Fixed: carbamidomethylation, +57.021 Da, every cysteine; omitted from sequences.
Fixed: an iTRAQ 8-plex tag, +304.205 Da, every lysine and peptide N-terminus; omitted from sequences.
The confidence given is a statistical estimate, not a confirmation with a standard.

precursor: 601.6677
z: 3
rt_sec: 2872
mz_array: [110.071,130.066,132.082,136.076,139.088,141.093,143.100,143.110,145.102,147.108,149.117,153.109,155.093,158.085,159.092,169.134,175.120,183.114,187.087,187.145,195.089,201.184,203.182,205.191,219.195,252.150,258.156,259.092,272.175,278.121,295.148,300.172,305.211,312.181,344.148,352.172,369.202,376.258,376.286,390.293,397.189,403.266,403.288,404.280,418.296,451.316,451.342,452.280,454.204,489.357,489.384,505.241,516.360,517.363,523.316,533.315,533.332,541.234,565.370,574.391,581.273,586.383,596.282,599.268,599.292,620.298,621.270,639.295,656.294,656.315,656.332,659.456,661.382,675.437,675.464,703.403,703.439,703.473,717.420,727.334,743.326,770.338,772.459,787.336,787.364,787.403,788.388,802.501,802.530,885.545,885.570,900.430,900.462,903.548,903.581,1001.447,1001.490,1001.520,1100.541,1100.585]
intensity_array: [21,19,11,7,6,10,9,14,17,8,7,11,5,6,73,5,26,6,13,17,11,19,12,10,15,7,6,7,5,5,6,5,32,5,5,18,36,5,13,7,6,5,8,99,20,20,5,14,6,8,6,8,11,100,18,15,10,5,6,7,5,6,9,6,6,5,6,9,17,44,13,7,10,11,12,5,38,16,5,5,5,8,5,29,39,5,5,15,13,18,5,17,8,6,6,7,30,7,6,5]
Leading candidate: VLWVTLMGTEGHR (0.99)
Chemical formula: C74[13C]7H131N22[15N]O21S | Calculated mass: 1801.9816 Da | Precursor error: -0.2 ppm | Bonds covered: 11 of 12 | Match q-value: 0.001 | From protein: hexokinase (HK3, A0ABI7Y5T9) | Organism: Felis catus | Precursor neutral mass: 1801.981 Da
Fragment ions: 175.12 y1, 312.18 y2, 369.20 y3, 599.29 y5, 656.32 y6, 787.36 y7, 900.43 y8, 1001.49 y9, 1100.54 y10, 404.28 b1, 517.36 b2, 703.44 b3, 802.50 b4, 903.55 b5, 295.15 y2-NH3, 352.17 y3-NH3, 581.27 y5-H2O, 639.30 y6-NH3, 770.34 y7-NH3, 885.55 b5-H2O, 376.29 a1, 675.44 a3, 195.09 internal-GH, 272.18 internal-LW-CO, 300.17 internal-LW, 110.07 Imm-H, 159.09 Imm-W, 305.21 whole tag

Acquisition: The origin of the sample is Felis catus. Experimental condition: time: 7 days post-infection. Digestion of the proteins employed trypsin. The experiment used TripleTOF 5600 as its mass spectrometer.